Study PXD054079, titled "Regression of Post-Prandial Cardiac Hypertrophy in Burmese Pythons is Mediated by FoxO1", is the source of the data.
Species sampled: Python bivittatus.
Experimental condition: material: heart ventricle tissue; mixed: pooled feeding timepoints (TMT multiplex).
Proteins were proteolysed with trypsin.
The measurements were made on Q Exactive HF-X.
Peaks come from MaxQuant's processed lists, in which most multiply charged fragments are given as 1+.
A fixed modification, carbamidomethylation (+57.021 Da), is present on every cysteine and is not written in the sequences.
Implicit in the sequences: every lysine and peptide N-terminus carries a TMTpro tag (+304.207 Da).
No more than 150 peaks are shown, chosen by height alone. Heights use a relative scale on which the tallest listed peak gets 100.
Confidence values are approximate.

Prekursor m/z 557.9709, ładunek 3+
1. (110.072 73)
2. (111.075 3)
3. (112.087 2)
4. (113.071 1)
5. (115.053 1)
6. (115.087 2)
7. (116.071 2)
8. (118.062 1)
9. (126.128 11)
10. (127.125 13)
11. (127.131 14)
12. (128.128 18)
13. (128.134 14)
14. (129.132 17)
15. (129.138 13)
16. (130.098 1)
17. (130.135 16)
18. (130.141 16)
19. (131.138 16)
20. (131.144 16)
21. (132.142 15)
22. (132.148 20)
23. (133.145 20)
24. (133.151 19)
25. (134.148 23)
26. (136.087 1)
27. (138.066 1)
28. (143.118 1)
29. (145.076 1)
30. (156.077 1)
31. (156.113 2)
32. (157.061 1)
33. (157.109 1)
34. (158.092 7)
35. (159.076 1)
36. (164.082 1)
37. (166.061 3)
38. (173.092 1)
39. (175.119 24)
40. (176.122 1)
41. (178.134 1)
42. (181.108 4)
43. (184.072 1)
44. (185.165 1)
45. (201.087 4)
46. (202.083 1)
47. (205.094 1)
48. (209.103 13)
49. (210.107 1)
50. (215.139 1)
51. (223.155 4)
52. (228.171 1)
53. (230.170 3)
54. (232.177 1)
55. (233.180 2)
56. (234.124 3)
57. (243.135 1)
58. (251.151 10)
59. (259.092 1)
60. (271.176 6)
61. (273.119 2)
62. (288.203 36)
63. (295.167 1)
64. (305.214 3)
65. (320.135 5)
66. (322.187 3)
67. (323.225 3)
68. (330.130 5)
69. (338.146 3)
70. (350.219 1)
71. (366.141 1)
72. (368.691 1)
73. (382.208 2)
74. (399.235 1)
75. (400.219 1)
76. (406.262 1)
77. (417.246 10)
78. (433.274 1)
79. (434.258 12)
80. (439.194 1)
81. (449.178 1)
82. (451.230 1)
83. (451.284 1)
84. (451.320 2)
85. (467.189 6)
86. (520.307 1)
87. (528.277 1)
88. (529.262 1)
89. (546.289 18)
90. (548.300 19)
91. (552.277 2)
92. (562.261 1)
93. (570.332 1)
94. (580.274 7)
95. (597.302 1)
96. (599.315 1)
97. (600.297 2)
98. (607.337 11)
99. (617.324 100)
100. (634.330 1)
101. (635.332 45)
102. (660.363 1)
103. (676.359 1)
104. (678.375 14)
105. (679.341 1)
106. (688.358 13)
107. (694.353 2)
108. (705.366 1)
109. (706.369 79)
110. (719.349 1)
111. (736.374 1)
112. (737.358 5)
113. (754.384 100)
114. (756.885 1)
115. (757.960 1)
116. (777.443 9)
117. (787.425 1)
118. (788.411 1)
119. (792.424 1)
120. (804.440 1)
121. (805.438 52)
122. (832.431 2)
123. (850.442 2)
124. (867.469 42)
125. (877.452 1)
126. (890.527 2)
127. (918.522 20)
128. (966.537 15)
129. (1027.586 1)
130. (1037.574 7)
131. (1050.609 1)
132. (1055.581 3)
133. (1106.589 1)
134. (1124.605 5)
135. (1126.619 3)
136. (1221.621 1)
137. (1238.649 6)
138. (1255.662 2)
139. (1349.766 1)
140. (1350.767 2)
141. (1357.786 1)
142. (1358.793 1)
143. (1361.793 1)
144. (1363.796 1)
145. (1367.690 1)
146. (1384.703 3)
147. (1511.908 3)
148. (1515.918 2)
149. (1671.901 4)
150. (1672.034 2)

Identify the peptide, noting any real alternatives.
ENSAVLHAEELR - 0.99

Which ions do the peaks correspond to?
y1 at 175.119; y2 at 288.203; y3 at 417.246; y4 at 546.289; y5 at 617.324; y6 at 754.384; y7 at 867.469; y8 at 966.537; y9 at 1037.574; y10 at 1124.605; y11 at 1238.649; b1 at 434.258; b2 at 548.300; b3 at 635.332; b4 at 706.369; b5 at 805.438; b6 at 918.522; b7 at 1055.581; b8 at 1126.619; b9 at 1255.662; b10 at 1384.703; y1-H2O at 157.109; y1-NH3 at 158.092; y2-NH3 at 271.176; y3-H2O at 399.235; y3-NH3 at 400.219; y4-H2O at 528.277; y4-NH3 at 529.262; y5-H2O at 599.315; y5-NH3 at 600.297; y6-H2O at 736.374; y6-NH3 at 737.358; y6-H2O 2+ at 368.691; y7-NH3 at 850.442; y10-H2O at 1106.589; y11-NH3 at 1221.621; b4-H2O at 688.358; b5-H2O at 787.425; b5-NH3 at 788.411; a1 at 406.262; a2 at 520.307; a3 at 607.337; a4 at 678.375; a5 at 777.443; a6 at 890.527; a7 at 1027.586; p at 1671.901; int. SA at 159.076; int. AE-CO at 173.092; int. HA-CO at 181.108; int. NS-H2O at 184.072; int. AE at 201.087; int. NS at 202.083; int. HA at 209.103; int. EL-CO at 215.139; int. LH-CO at 223.155; int. EL at 243.135; int. LH at 251.151; int. EE at 259.092; int. NSA at 273.119; int. HAE-H2O at 320.135; int. LHA at 322.187; int. AEE at 330.130; int. HAE at 338.146; int. VLH at 350.219; int. LHAE at 451.230; int. HAEE at 467.189; immonium H at 110.072; immonium R-NH3 at 112.087; tag ion at 305.214; tag reporter at 126.128; tag reporter at 127.125; tag reporter at 127.131; tag reporter at 128.128; tag reporter at 128.134; tag reporter at 129.132; tag reporter at 129.138; tag reporter at 130.135; tag reporter at 130.141; tag reporter at 131.138; tag reporter at 131.144; tag reporter at 132.142; tag reporter at 132.148; tag reporter at 133.145; tag reporter at 133.151; tag reporter at 134.148; immonium H M+1 at 111.075; y1 M+1 at 176.122; int. HA M+1 at 210.107

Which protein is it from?
Hsc70-interacting protein (ST13, A0A9F2R6N5), residues 18 to 29.

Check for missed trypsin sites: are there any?
No, none.

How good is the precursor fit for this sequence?
The theoretical value, m/z 557.9710, yields a relative error of -0.2 ppm.

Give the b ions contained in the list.
b1, b2, b3, b4, b5, b6, b7, b8, b9 and b10.